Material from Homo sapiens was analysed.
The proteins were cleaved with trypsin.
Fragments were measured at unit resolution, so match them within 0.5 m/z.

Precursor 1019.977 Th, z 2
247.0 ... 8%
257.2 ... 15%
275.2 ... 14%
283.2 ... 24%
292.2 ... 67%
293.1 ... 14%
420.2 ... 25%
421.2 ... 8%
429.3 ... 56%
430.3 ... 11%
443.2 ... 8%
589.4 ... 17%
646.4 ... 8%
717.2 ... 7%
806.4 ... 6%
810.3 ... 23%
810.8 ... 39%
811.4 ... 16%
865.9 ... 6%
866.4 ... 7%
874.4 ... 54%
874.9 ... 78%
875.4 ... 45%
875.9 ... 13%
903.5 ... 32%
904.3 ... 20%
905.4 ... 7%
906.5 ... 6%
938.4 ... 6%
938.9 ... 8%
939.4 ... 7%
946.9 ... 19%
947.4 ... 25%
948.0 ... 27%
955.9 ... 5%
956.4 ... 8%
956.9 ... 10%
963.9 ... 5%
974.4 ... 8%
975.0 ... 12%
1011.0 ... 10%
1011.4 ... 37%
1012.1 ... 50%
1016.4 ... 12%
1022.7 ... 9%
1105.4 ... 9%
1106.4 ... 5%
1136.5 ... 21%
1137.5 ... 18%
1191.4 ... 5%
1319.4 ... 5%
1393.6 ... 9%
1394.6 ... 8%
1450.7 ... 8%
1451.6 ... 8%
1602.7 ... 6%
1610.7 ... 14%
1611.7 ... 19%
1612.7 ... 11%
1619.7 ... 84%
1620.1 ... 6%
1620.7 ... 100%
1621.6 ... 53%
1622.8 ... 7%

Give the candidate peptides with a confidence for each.
1. YKKPEC[Carbamidomethyl]QSDWQC[Carbamidomethyl]PGKK (confidence 99%)

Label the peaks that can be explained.
257.2 [y2-H2O]; 275.2 [y2 or b2-NH3]; 292.2 [b2]; 420.2 [b3]; 421.2 [b3 iso1]; 429.3 [y4]; 430.3 [y4 iso1]; 589.4 [y5]; 646.4 [b5]; 806.4 [b6]; 810.8 [y13(2+)]; 874.9 [y14(2+)]; 903.5 [y7]; 904.3 [y7 iso1]; 946.9 [b15(2+)]; 1011.4 [p-H2O(2+)]; 1105.4 [y9]; 1106.4 [y9 iso1]; 1136.5 [b9]; 1137.5 [b9 iso1]; 1393.6 [y11]; 1394.6 [y11 iso1]; 1450.7 [b11]; 1451.6 [b11 iso1]; 1602.7 [y13-NH3]; 1610.7 [b12]; 1619.7 [y13]

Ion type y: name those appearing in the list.
y4, y5, y7, y9, y11, y13 and y14.

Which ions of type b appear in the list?
b2, b3, b5, b6, b9, b11, b12 and b15.

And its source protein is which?
Antileukoproteinase (SLPI, P03973), residues 46 to 61.